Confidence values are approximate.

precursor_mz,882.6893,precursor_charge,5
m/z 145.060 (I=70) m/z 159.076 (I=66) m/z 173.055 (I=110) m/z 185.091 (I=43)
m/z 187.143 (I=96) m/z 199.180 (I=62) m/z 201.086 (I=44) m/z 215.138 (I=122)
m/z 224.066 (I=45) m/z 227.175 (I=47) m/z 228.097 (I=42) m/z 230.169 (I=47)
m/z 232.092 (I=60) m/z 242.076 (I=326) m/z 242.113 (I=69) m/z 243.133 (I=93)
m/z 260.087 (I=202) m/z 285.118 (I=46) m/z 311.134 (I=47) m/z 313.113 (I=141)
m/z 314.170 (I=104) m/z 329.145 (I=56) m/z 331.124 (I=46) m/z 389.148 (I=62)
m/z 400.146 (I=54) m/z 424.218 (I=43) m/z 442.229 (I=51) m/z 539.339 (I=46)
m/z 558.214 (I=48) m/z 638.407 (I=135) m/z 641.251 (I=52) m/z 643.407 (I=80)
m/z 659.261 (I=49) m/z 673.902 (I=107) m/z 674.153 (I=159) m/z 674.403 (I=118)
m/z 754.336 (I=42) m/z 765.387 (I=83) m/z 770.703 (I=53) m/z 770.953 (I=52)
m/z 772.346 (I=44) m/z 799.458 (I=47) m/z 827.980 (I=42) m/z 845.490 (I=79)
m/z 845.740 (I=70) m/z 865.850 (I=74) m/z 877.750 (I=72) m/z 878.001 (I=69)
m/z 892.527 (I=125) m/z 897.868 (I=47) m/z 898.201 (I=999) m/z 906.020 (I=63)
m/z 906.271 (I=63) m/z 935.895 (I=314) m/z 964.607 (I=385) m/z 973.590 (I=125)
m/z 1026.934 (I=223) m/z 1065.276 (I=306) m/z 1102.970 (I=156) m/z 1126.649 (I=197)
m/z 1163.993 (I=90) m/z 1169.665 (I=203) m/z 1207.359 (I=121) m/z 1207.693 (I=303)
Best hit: DGSASGTTLLEALDC(cam)ILPPTRPTDK(tmt)PLRLPLQDVYK(tmt)
Conf.: strong
Modifications: carbamidomethylation on C15, a TMT 6/10/11-plex tag on K25 and a TMT 6/10/11-plex tag on K36 | Monoisotopic mass: 4408.4082 Da | Precursor error: +0.4 ppm | Intensity explained: 75% | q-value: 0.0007 | Organism: Mus musculus
Explained peaks:
m/z 145.060 (I=70)(a2) m/z 159.076 (I=66)(int SA) m/z 173.055 (I=110)(b2) m/z 185.091 (I=43)(?)
m/z 187.143 (I=96)(int TL-CO) m/z 199.180 (I=62)(int LL-CO) m/z 201.086 (I=44)(int EA) m/z 215.138 (I=122)(int TL)
m/z 224.066 (I=45)(?) m/z 227.175 (I=47)(int LL) m/z 228.097 (I=42)(?) m/z 230.169 (I=47)(intact tag)
m/z 232.092 (I=60)(a3) m/z 242.076 (I=326)(b3-H2O) m/z 242.113 (I=69)(?) m/z 243.133 (I=93)(int LE)
m/z 260.087 (I=202)(b3) m/z 285.118 (I=46)(?) m/z 311.134 (I=47)(?) m/z 313.113 (I=141)(b4-H2O)
m/z 314.170 (I=104)(int LEA) m/z 329.145 (I=56)(?) m/z 331.124 (I=46)(b4) m/z 389.148 (I=62)(int LDC(cam))
m/z 400.146 (I=54)(b5-H2O) m/z 424.218 (I=43)(?) m/z 442.229 (I=51)(?) m/z 539.339 (I=46)(y2)
m/z 558.214 (I=48)(b7-H2O) m/z 638.407 (I=135)(y3) m/z 641.251 (I=52)(?) m/z 643.407 (I=80)(y12+++)
m/z 659.261 (I=49)(b8-H2O) m/z 673.902 (I=107)(?) m/z 674.153 (I=159)(?) m/z 674.403 (I=118)(?)
m/z 754.336 (I=42)(?) m/z 765.387 (I=83)(?) m/z 770.703 (I=53)(?) m/z 770.953 (I=52)(?)
m/z 772.346 (I=44)(b9-H2O) m/z 799.458 (I=47)(?) m/z 827.980 (I=42)(?) m/z 845.490 (I=79)(?)
m/z 845.740 (I=70)(?) m/z 865.850 (I=74)(y18+++) m/z 877.750 (I=72)(?) m/z 878.001 (I=69)(?)
m/z 892.527 (I=125)(?) m/z 897.868 (I=47)(?) m/z 898.201 (I=999)(y19+++) m/z 906.020 (I=63)(?)
m/z 906.271 (I=63)(?) m/z 935.895 (I=314)(y20+++) m/z 964.607 (I=385)(y12++) m/z 973.590 (I=125)(y21+++)
m/z 1026.934 (I=223)(y22+++) m/z 1065.276 (I=306)(y23+++) m/z 1102.970 (I=156)(y24+++) m/z 1126.649 (I=197)(y25+++)
m/z 1163.993 (I=90)(?) m/z 1169.665 (I=203)(y26+++) m/z 1207.359 (I=121)(y27+++) m/z 1207.693 (I=303)(y27+++ 13C)

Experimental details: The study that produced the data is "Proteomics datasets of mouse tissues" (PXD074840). This one is from Mus musculus. The sample: strain: C57BL/6N; sex: male and female mixed in TMT set. The peptides result from digestion with trypsin. Mass spectrometer Orbitrap Exploris 240, fragmentation HCD.